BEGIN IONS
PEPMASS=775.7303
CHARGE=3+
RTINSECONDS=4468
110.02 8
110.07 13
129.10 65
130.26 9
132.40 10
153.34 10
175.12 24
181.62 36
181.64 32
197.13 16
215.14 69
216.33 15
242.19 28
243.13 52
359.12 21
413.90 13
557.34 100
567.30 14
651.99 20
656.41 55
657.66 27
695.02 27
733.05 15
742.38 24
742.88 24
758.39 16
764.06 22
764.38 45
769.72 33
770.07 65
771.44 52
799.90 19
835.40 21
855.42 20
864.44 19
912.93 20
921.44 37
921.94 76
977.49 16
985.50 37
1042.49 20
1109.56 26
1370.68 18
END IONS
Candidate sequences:
- EILKDQDINFSNHDVPLTAR, probability 0.99
Modified residues: none
Precursor mass error: -3.0 ppm
Backbone bonds with an ion: 11 of 19
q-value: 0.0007
Order not shown by the fragments: E1-I2, D5-Q6, N9-F10, S11-H13, P16-A19
Marked peaks:
- 175.12: y1
- 557.34: y5
- 656.41: y6
- 771.44: y7
- 1109.56: y10
- 1370.68: y12
- 742.38: y13++
- 799.90: y14++
- 921.44: y16++
- 985.50: y17++
- 695.02: y18+++
- 243.13: b2
- 835.40: b14++
- 855.42: y15-NH3++
- 912.93: y16-NH3++
- 215.14: a2
- 769.72: parent-H2O+++
- 770.07: parent-NH3+++
- 197.13: internal VP
- 242.19: internal LK
- 359.12: internal DQD
- 110.07: H immonium
- 742.88: y13++ isotope
- 921.94: y16++ isotope

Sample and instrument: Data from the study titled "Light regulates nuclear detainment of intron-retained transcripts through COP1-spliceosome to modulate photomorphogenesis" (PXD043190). Species: Arabidopsis thaliana. Sample conditions: genotype: DCS2 overexpression (YFP tag); treatment: immunoprecipitation bait DCS2 (YFP tag). Proteolysis was carried out with trypsin. MS2 spectra: HCD, acquired on Orbitrap Fusion.